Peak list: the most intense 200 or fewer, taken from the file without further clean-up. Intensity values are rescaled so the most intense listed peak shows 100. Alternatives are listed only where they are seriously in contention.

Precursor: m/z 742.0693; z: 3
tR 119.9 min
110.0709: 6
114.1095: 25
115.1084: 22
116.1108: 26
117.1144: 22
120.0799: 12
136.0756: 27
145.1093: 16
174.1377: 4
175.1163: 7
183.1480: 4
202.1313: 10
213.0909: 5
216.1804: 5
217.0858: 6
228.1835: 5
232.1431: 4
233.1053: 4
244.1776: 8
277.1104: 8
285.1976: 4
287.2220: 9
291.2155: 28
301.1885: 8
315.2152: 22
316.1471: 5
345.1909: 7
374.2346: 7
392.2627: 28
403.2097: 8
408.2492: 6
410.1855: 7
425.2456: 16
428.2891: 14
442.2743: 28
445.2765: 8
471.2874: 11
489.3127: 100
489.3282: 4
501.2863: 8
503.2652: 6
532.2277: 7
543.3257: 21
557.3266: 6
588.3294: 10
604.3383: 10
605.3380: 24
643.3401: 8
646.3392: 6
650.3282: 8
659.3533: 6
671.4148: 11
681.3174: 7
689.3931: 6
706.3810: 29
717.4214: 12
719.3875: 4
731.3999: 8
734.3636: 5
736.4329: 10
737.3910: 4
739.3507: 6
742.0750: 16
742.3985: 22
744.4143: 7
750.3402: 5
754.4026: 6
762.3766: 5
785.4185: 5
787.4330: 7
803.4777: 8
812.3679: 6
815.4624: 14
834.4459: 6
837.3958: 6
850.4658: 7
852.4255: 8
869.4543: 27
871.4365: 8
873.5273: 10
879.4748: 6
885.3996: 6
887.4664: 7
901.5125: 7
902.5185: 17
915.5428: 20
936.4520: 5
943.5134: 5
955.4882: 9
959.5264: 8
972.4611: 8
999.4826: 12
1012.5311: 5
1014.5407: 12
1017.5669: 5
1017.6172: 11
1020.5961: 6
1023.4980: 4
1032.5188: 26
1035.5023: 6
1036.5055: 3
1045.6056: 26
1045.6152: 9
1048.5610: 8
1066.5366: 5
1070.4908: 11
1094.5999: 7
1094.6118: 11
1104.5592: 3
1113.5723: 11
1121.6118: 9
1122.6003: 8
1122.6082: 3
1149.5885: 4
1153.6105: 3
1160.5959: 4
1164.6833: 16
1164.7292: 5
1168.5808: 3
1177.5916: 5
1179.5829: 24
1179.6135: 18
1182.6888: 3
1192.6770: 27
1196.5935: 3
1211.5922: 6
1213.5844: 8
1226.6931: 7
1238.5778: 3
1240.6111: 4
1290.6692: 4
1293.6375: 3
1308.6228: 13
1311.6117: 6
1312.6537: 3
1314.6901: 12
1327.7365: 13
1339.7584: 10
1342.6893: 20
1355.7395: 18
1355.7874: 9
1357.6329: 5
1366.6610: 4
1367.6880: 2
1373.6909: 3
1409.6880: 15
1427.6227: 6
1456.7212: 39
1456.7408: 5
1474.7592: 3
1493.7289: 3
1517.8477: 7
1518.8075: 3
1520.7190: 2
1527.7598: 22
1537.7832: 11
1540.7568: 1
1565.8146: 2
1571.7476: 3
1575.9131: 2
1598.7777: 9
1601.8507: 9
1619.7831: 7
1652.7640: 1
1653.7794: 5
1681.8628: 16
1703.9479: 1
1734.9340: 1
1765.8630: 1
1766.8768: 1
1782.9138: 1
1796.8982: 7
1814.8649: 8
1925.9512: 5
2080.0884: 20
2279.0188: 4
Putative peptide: (itraq4)-GLLDK(itraq4)TEFYYTYPIGR (99%)
PTMs: an iTRAQ 4-plex tag on the N-terminus and an iTRAQ 4-plex tag on K5
Molecular formula: C100[13C]6H158N22[15N]2O28
Precursor error: +1.9 ppm
Matched intensity: 34%
Bonds covered: 14 of 15
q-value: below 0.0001
Neutral mass: 2223.186 Da
Peaks accounted for: 706.3810 [y6], 442.2743 [y4], 1192.6770 [b8], 869.4543 [y7], 136.0756 [immonium Y], 116.1108 [reporter], 1032.5188 [y8], 114.1095 [reporter], 1179.5829 [y9], 605.3380 [y5], 315.2152 [b2], 117.1144 [reporter], 115.1084 [reporter], 543.3257 [b4], 1355.7395 [b9], 1164.6833 [a8], 1681.8628 [y12], 425.2456 [y4-NH3], 145.1093 [tag ion], 1409.6880 [y11], 1308.6228 [y10], 120.0799 [immonium F], 1017.6172 [a7], 588.3294 [b8-NH3(2+)], 202.1313 [b1], 1045.6152 [b7], 955.4882 [y14(2+)], 1601.8507 [b11-H2O], 287.2220 [a2], 852.4255 [y7-NH3], 175.1163 [y1], 1796.8982 [y13], 345.1909 [y6-NH3(2+)], 232.1431 [y2], 174.1377 [a1], 1518.8075 [b10], 1765.8630 [b12-NH3], 1782.9138 [b12], 1766.8768 [b12-NH3 M+1]

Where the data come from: The biological source of the sample is Acidithiobacillus ferrooxidans ATCC 53993. Sample conditions: strain: ATCC 53993; material: cells; itraq mix: control (114), adapted to 100 mM CdSO4 (115), 60 min shock in 75 mM CdSO4 (116). The digesting enzyme was trypsin. Instrument: TripleTOF 5600.